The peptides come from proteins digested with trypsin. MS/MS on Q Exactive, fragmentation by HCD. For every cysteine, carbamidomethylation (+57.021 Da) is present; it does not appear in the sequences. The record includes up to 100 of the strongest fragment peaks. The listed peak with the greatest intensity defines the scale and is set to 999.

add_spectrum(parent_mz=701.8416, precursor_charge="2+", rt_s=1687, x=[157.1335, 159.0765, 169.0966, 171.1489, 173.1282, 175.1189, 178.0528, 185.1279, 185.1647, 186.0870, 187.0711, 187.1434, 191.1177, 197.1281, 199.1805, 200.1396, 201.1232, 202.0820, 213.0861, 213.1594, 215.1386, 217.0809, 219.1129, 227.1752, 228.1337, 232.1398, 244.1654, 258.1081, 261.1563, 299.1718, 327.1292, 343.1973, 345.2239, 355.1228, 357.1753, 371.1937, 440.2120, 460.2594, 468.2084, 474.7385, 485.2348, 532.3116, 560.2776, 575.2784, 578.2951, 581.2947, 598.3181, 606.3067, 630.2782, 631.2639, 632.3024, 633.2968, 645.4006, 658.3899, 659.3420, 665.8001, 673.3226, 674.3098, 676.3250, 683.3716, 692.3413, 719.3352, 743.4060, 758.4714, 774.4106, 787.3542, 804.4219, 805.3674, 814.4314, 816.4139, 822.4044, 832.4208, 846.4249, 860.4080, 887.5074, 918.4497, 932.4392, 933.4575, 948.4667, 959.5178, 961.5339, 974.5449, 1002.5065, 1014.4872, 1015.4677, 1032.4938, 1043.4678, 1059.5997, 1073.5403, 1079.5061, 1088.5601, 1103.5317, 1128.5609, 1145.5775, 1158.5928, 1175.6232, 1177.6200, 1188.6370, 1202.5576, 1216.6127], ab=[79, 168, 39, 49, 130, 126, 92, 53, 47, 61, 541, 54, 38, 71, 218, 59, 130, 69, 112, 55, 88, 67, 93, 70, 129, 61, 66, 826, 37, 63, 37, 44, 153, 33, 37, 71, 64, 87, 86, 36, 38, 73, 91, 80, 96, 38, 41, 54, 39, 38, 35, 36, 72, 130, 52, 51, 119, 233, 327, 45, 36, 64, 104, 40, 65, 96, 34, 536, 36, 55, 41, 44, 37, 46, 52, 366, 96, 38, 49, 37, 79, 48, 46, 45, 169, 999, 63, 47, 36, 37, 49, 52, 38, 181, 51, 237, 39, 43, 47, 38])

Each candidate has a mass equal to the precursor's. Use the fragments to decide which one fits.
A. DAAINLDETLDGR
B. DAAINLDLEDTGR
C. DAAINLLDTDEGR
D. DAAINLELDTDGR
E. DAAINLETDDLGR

Option E, DAAINLETDDLGR. The number of matched b and y ions is 13 for A, 12 for B, 12 for C, 13 for D and 15 for E.

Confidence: 0.99
Peak labels: 175.1189 y1 +R, 232.1398 y2 +G, 345.2239 y3 +L, 575.2784 y5 +DD, 676.3250 y6 +T, 805.3674 y7 +E, 918.4497 y8 +L, 1032.4938 y9 +N, 1145.5775 y10 +I, 1216.6127 y11 +A, 187.0711 b2 +DA, 258.1081 b3 +A, 371.1937 b4 +I, 485.2348 b5 +N, 598.3181 b6 +L, 787.3542 y7-H2O, 1014.4872 y9-H2O, 1015.4677 y9-NH3, 1128.5609 y10-NH3, 468.2084 b5-NH3, 581.2947 b6-NH3, 159.0765 a2, 343.1973 a4, 157.1335 internal AI-CO, 185.1279 internal AI, 200.1396 internal IN-CO, 217.0809 internal TD, 228.1337 internal IN, 299.1718 internal AIN, 357.1753 internal NLE